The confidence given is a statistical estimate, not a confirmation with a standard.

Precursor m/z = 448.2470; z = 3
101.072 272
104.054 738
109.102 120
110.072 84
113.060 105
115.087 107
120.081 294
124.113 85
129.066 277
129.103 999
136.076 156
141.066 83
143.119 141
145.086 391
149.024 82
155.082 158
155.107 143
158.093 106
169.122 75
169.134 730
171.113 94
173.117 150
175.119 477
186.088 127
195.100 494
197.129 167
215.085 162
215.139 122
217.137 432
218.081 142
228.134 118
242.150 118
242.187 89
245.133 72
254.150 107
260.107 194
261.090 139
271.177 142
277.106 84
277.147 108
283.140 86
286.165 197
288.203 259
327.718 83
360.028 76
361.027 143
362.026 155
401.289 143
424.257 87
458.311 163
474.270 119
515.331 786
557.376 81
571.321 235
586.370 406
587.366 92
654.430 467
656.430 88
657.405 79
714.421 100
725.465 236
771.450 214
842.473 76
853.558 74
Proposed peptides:
- GAMIGAAGGAAGGLLR (confidence 0.99)
Modified residues: none
Chemical formula: C56H99N19O17S
Share of listed intensity explained: 36%
Observed mass: 1341.719 Da
Residues whose order the peaks leave open: G1-A2, I4-A7
Peak labels: 101.07: a2 | 104.05: M immonium | 129.07: b2 | 158.09: y1-17 | 175.12: y1 | 186.09: int AGG | 228.13: int GGL | 242.15: int IGA | 260.11: b3 | 271.18: y2-17 | 288.20: y2 | 401.29: y3 | 458.31: y4 | 515.33: y5 | 586.37: y6 | 657.41: y7 | 714.42: y8 | 771.45: y9

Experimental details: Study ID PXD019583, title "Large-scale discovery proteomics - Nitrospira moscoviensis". Sample origin: Nitrospira moscoviensis. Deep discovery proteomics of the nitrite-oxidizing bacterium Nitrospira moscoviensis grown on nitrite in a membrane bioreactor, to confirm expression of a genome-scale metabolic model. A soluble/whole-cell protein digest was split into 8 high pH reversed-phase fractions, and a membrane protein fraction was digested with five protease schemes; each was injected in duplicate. Recorded for this sample: strain: M-1; genome: NZ_CP011801.1; material: cells; medium: NOB mineral salts medium with nitrite; setting: membrane bioreactor, steady state; extract: membrane protein fraction (DDM solubilised). Protease for the digest: trypsin. Data acquired on Q Exactive.